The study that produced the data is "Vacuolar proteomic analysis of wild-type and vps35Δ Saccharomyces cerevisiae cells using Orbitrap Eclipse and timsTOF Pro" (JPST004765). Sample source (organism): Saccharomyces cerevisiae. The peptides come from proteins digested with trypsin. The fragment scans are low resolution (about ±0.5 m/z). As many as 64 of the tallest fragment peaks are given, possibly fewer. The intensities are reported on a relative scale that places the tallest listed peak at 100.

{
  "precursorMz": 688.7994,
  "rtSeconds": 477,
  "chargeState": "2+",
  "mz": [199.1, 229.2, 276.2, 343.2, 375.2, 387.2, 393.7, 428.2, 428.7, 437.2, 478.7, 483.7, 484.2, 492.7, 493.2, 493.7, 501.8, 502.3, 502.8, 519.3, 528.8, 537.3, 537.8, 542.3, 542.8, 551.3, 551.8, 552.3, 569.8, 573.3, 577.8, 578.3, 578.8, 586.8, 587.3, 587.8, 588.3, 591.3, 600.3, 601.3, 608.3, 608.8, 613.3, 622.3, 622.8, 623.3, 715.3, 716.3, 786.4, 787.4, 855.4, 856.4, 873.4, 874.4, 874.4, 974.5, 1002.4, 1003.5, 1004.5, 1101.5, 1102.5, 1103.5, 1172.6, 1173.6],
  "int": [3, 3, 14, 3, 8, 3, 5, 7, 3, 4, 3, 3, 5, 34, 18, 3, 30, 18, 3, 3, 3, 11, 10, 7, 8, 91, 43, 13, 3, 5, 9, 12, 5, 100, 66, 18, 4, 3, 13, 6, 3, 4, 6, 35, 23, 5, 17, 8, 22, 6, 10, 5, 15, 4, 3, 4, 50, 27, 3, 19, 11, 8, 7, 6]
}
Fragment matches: y_3 at 276.2; y_4 at 375.2; y_6 at 591.3; b_3 at 343.2; b_5 at 600.3; b_6 at 715.3; b_7 at 786.4; b_8 at 873.4; b_9 at 1002.4; b_9^2 at 501.8; b_10 at 1101.5; b_10^2 at 551.3; b_11 at 1172.6; b_11^2 at 586.8; y_6-18 at 573.3; b_8-18 at 855.4; b_9-18^2 at 492.7; a_9 at 974.5; b_12^2 or y_12-18^2 at 622.3; b_5+i at 601.3; b_6+i at 716.3; b_7+i at 787.4; b_8+i at 874.4; b_9+i at 1003.5; b_10+i at 1102.5; b_11+i at 1173.6
Leading candidate: DRAEQDASEVAAD
Conf.: secure
Other possibilities: nothing close
PTMs: none
Molecular formula: C53H85N17O26
Precursor error: -0.7 ppm
Backbone bonds with an ion: 8 of 12
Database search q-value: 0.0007
Protein: V-type proton ATPase subunit D (VMA8, P32610)
Residues: 226-238
Observed mass: 1375.584 Da
Termini: one end was not made by the enzyme
Order taken from the database: D1-A3, E4-Q5, A12-D13